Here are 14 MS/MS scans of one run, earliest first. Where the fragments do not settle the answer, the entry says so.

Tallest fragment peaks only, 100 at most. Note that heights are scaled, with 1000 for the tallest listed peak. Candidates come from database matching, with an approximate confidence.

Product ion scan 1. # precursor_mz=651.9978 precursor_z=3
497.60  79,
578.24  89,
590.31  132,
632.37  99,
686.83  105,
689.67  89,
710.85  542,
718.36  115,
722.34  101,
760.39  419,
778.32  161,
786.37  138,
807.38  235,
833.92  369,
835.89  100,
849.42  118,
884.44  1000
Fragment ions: y5 578.24 | y7 +AE 778.32 | y12 2+ 710.85 | y13 2+ +V 760.39 | y14 2+ +F 833.92 | y15 2+ +T 884.44
Rank 1: SVTFVTKVEK[Carbamidomethyl]AEDDSNK 15%; alternatively SVTFVTK[Carbamidomethyl]VEKAEDDSNK 15%; alternatively SVTFVTKVE[Carbamidomethyl]KAEDDSNK 5%
The fragments leave the site open.

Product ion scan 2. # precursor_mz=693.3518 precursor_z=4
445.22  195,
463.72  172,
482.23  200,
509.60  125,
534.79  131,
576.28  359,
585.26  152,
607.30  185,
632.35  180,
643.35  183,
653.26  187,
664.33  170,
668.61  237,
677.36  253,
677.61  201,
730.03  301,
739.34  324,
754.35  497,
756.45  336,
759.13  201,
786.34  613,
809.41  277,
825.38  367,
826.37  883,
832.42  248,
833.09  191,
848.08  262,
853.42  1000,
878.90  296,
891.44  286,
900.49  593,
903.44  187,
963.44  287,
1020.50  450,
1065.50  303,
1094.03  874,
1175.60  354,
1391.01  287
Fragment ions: y5 576.28 | y6 +Y 739.34 | y7 +S 826.37 | y8 +H 963.44 | y8 2+ 482.23 | y14 2+ 786.34 | y15 2+ +K[Carbamidomethyl] 878.90 | y18 2+ +GII 1020.50 | y19 2+ +F 1094.03 | y22 3+ +DQK 853.42 | p-CH4SO 4+ 677.36 | p-CH4SO 4+ M+1 677.61
Rank 1: VLDQKFGIIK[Carbamidomethyl]GTM[Oxidation]TTTHSYTGDQR 35%

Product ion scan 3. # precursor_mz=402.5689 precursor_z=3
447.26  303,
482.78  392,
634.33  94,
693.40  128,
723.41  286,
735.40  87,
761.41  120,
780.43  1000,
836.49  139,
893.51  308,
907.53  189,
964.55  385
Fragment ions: y5 693.40 | y6 +S 780.43 | y7 +L 893.51 | y7 2+ 447.26 | y8 +A 964.55 | y8 2+ 482.78
Rank 1: AGIALSDK[Carbamidomethyl]FVK 30%; alternatively AGIALSD[Carbamidomethyl]KFVK 5%
The fragments leave the site open.

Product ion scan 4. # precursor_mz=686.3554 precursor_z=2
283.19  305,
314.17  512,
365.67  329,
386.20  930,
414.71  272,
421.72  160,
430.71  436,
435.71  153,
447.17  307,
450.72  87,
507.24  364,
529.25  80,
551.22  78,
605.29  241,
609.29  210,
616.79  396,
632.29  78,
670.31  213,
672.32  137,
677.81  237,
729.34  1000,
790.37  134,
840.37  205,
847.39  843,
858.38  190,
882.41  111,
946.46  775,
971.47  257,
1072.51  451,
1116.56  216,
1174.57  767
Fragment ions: y4 447.17 | y5 +K[Carbamidomethyl] 632.29 | y6 +P 729.34 | y7 +E 858.38 | y8 +L 971.47 | y9 +T 1072.51 | y7-H2O 840.37
Rank 1: ISVTLEPK[Carbamidomethyl]PDES 60%; alternatively ISVTLEPKPDE[Carbamidomethyl]S 10%; alternatively ISVTLEPKPD[Carbamidomethyl]ES 5%
The fragments leave the site open.

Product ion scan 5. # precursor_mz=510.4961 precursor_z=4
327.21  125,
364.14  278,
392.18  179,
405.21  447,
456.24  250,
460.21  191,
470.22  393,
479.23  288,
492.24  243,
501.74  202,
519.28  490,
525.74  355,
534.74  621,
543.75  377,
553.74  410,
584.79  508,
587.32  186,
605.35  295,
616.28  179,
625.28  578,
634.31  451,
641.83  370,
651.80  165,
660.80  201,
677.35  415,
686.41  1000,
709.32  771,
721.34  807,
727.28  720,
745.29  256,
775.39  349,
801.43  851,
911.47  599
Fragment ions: y4 519.28 | y5 +D 634.31 | y6 +S 721.34 | y9 2+ +E[Cation:Al]VL 543.75 | y10 2+ +Y 625.28 | y11 2+ +A 660.80 | b3 +FKE 405.21 | b9 2+ 553.74 | y9-H2O 2+ 534.74 | y10-H2O 2+ 616.28 | y11-H2O 2+ 651.80 | y12-NH3 2+ 709.32 | b5-H2O 587.32
Rank 1: FKEISNAYEVLSDDEKK plus an aluminium ion in place of three protons (+23.958 Da), site not determined 90%

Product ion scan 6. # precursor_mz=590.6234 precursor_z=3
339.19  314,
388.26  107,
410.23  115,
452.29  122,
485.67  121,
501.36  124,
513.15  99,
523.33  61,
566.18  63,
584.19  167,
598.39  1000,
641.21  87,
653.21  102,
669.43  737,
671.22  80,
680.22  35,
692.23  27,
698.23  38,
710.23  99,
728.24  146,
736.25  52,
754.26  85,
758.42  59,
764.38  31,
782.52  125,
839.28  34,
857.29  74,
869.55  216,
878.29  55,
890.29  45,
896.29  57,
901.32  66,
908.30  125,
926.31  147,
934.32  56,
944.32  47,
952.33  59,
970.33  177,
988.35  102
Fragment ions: y3 +QLK 388.26 | y5 +PL 598.39 | y6 +A 669.43 | y7 +I 782.52 | y8 +S 869.55 | b6 513.15 | b7 +A 584.19 | b8 +S 671.22 | b10 +TE 901.32 | b11 +S 988.35 | b7-H2O 566.18 | b8-H2O 653.21 | b9-H2O 754.26 | b11-H2O 970.33 | int PLQL 452.29
Rank 1: ASASGDASTESIAPLQLK, carrying an aluminium ion in place of three protons (+23.958 Da) at an undetermined site 40%

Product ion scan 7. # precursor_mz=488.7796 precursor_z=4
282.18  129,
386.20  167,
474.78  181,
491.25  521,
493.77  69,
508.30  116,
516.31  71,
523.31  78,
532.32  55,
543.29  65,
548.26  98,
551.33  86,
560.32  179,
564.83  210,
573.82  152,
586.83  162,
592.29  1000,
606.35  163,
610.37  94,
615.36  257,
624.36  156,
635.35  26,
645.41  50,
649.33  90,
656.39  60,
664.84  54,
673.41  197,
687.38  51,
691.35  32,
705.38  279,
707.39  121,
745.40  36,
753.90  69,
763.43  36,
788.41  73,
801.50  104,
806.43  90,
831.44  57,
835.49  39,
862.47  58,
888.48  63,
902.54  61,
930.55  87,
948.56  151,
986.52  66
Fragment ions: y4 491.25 | y5 +T 592.29 | y6 +L 705.38 | y7 +T 806.43 | y13 2+ 753.90 | b4 560.32 | b5 +I 673.41 | b6 +K 801.50 | b7 +F 948.56 | b7 2+ 474.78 | b8 2+ +P 523.31 | b10 2+ +TT 624.36 | y3-H2O 386.20 | y6-H2O 687.38 | y7-H2O 788.41 | y9-H2O 986.52 | y9-H2O 2+ 493.77 | y13-NH3 2+ 745.40 | b2-NH3 282.18 | b4-NH3 543.29 | b5-NH3 656.39 | b7-H2O 930.55 | b9-H2O 2+ 564.83 | b10-H2O 2+ 615.36 | a4 532.32 | a5 645.41
Rank 1: [Carbamidomethyl]-IKFNIKFPTTLTSEQK 45%; alternatively IK[Carbamidomethyl]FNIKFPTTLTSEQK 30%
The fragments leave the site open.

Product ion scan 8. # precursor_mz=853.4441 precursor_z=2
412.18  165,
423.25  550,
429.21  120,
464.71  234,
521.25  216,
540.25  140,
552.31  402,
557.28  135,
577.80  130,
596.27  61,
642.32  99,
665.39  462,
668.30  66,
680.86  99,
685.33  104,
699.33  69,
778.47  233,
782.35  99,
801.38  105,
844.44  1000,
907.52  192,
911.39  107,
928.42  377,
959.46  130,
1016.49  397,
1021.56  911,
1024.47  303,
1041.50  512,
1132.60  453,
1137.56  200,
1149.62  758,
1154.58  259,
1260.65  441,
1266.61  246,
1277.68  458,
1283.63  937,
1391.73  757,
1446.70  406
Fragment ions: y4 552.31 | y5 +L 665.39 | y6 +I 778.47 | y7 +E 907.52 | y8 +N 1021.56 | y9 +Q 1149.62 | y10 +Q 1277.68 | y11 +N 1391.73 | b4 429.21 | b5 +Q 557.28 | b6 +Q 685.33 | b8 +NE 928.42 | b8 2+ 464.71 | b9 +I 1041.50 | b9 2+ 521.25 | b10 +L 1154.58 | b10 2+ 577.80 | b11 +E 1283.63 | b11 2+ 642.32 | b12 +Y 1446.70 | y9-NH3 1132.60 | y10-NH3 1260.65 | b4-NH3 412.18 | b5-NH3 540.25 | b6-NH3 668.30 | b7-NH3 782.35 | b8-NH3 911.39 | b9-NH3 1024.47 | b10-NH3 1137.56 | b11-NH3 1266.61 | p-H2O 2+ 844.44
Rank 1: [Formyl]-KSANQQNEILEYLK 65%; alternatively KS[Formyl]ANQQNEILEYLK 15%; alternatively K[Formyl]SANQQNEILEYLK 5%
The fragments leave the site open.

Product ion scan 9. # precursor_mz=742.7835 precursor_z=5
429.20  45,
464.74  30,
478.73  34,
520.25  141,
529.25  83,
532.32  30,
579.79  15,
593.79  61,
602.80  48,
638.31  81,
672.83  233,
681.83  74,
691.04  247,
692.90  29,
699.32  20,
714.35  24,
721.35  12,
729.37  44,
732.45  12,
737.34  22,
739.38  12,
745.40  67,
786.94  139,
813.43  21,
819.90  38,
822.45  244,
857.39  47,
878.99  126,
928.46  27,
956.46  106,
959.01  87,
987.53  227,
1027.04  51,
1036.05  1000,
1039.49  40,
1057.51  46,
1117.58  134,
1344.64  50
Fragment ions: y4 532.32 | y11 2+ 692.90 | y13 2+ +ST 786.94 | y14 2+ +A 822.45 | y15 2+ +I 878.99 | y16 2+ +C[Carbamidomethyl] 959.01 | y17 2+ +G 987.53 | y18 2+ +P 1036.05 | y18 3+ 691.04 | y19 2+ +Y 1117.58 | y19 3+ 745.40 | b5 699.32 | b7 +TG 857.39 | b7 2+ 429.20 | b8 +V 956.46 | b8 2+ 478.73 | b9 +T 1057.51 | b9 2+ 529.25 | b10 2+ +F 602.80 | b11 2+ +A 638.31 | b12 2+ +S 681.83 | b14 2+ +LY 819.90 | y18-H2O 2+ 1027.04 | b9-H2O 1039.49 | b9-H2O 2+ 520.25 | b10-H2O 2+ 593.79 | b12-H2O 1344.64 | b12-H2O 2+ 672.83 | b13-H2O 2+ 729.37 | a8 928.46
Rank 1: RFHEETGVTFASLYPGC[Carbamidomethyl]IASTGLFREHIPLFR picked at isotope +1 99%
Chemical formula: C170H254N46O46S
Intensity explained: 96%
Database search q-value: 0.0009
From protein: Protochlorophyllide reductase B, chloroplastic (PORB, P21218)

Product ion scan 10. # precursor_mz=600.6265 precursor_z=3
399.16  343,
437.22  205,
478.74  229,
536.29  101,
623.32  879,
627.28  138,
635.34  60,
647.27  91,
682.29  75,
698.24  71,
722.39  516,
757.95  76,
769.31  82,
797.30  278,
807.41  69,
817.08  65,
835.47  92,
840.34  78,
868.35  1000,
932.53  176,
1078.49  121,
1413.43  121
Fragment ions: y3 +DFR 437.22 | y4 +V 536.29 | y5 +S 623.32 | y6 +V 722.39 | y7 +L 835.47 | y8 +P 932.53 | b6 682.29 | b7 +D 797.30 | b8 +A 868.35 | b10 +PL 1078.49
Rank 1: GILDVC[Carbamidomethyl]DAPLVSVDFR with an aluminium ion in place of three protons (+23.958 Da); the site is not settled 40%

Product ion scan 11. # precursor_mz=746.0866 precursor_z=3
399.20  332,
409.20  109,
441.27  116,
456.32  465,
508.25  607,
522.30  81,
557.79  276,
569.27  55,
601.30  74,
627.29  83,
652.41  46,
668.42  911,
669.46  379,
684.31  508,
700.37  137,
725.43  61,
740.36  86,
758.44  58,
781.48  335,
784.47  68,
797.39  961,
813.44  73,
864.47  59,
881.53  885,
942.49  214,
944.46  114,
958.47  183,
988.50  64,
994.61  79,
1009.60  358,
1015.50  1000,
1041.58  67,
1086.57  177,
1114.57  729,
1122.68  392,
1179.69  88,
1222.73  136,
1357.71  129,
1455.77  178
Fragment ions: y4 456.32 | y7 +IPD 781.48 | y9 +EV 1009.60 | y10 +I 1122.68 | b6 569.27 | b7 +D 684.31 | b8 +L 797.39 | b8 2+ 399.20 | b9 +F 944.46 | b10 +A 1015.50 | b10 2+ 508.25 | b11 +V 1114.57 | b11 2+ 557.79 | b14 +IEV 1455.77 | a11 1086.57 | int VIEV 441.27 | int PDPVL 522.30 | int PGDLFA 601.30
Rank 1: [Carbamidomethyl]-RGGSPGDLFAVIEVIPDPVLK 25%; alternatively RGGSPGD[Carbamidomethyl]LFAVIEVIPDPVLK 10%
The fragments leave the site open.

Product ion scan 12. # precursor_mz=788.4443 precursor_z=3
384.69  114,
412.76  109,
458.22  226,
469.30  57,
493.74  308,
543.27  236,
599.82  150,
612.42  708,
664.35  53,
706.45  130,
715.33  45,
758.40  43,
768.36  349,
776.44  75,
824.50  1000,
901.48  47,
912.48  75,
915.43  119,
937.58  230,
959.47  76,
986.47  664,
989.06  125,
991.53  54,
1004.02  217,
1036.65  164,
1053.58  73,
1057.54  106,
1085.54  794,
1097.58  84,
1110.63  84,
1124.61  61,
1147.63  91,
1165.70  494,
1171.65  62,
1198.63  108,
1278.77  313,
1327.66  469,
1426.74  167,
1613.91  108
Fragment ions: y5 612.42 | y7 +PD 824.50 | y7 2+ 412.76 | y8 +I 937.58 | y8 2+ 469.30 | y9 +V 1036.65 | y10 +E 1165.70 | y11 +I 1278.77 | b8 768.36 | b8 2+ 384.69 | b9 +F 915.43 | b9 2+ 458.22 | b10 +A 986.47 | b10 2+ 493.74 | b11 +V 1085.54 | b11 2+ 543.27 | b12 +I 1198.63 | b12 2+ 599.82 | b13 +E 1327.66 | b13 2+ 664.35 | b14 +V 1426.74 | a11 1057.54
Rank 1: RGGS[Formyl]PGDLFAVIEVIPDPVLKR 20%; alternatively [Formyl]-RGGSPGDLFAVIEVIPDPVLKR 10%
The fragments leave the site open.

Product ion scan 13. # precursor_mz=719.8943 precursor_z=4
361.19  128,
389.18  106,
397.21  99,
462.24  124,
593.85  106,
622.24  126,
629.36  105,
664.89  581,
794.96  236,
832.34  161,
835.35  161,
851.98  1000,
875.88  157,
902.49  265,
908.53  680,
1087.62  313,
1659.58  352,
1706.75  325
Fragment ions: y8 902.49 | y9 +K[Carbamidomethyl] 1087.62 | y10 2+ +V 593.85 | y11 2+ +A 629.36 | y12 2+ +A 664.89 | y14 2+ +FL 794.96 | y15 2+ +N 851.98 | y16 2+ +I 908.53 | b3 +VNF 361.19 | b4 +T 462.24 | b7 +EED 835.35
Rank 1: VNFTEEDLLINFLAAVK[Carbamidomethyl]SVETNKPK 35%

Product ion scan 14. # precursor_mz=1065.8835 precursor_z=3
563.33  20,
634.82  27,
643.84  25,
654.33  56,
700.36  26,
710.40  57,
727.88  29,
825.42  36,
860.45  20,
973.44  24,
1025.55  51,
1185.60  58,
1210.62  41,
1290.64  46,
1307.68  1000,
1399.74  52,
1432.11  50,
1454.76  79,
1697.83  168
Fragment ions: y5 563.33 | y6 +F 710.40 | y7 +D 825.42 | y9 +SI 1025.55 | y11 +GQ 1210.62 | y12 +P 1307.68 | y12 2+ 654.33 | y13 +F 1454.76 | y13 2+ 727.88 | y15 +DQ 1697.83 | b8 973.44 | b10 +IV 1185.60 | b11 2+ +T 643.84 | b12 +L 1399.74 | b12 2+ 700.36 | y12-NH3 1290.64 | b11-H2O 2+ 634.82
Rank 1: [Formyl]-TDKIKDEDIVTLVDQFPGQSIDFFGALR 25%

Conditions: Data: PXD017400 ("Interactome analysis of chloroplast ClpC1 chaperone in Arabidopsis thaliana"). The origin of the sample is Arabidopsis thaliana. Protease used: trypsin. Instrument: Q Exactive.